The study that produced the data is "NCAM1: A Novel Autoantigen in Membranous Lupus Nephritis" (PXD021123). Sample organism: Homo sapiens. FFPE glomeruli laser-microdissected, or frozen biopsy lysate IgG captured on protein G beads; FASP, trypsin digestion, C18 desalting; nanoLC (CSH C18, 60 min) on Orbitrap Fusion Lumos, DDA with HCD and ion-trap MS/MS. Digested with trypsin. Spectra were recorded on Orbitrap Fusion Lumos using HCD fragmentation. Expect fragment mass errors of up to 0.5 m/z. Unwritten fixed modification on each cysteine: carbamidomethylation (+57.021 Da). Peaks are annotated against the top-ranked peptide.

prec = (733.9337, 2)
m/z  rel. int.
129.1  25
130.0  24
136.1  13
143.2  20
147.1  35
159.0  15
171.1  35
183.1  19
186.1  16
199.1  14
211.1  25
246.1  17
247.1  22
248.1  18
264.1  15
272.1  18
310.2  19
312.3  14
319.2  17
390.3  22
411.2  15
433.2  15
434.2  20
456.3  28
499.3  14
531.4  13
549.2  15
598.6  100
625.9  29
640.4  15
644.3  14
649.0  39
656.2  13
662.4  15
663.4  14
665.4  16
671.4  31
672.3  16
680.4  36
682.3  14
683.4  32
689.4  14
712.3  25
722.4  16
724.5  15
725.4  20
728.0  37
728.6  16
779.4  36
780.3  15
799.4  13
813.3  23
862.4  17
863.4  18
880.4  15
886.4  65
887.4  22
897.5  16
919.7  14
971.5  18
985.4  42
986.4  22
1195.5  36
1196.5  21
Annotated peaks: 147.1 = y1, 456.3 = y4, 671.4 = y6, 799.4 = y7, 886.4 = y8, 985.4 = y9, 1195.5 = y11, 598.6 = y11 2+, 649.0 = y12 2+, 171.1 = b2, 272.1 = b3, 129.1 = y1-H2O, 779.4 = b8-NH3, 143.2 = a2, 672.3 = y6 iso1, 780.3 = b8-NH3 iso1, 887.4 = y8 iso1, 986.4 = y9 iso1, 1196.5 = y11 iso1
Putative peptide: AVTPLVSQSQPVLK (0.99)
Formula: C66H115N17O20
Calculated monoisotopic mass: 1465.8504 Da
Mass error: +1.6 ppm
Share of listed intensity explained: 43%
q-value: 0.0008
Protein's organism: Homo sapiens
Measured neutral mass: 1465.853 Da
Peptide ends: one end was not made by the enzyme
Order not fixed by the main ion series: A1-V2, P4-L5, S9-Q10, P11-L13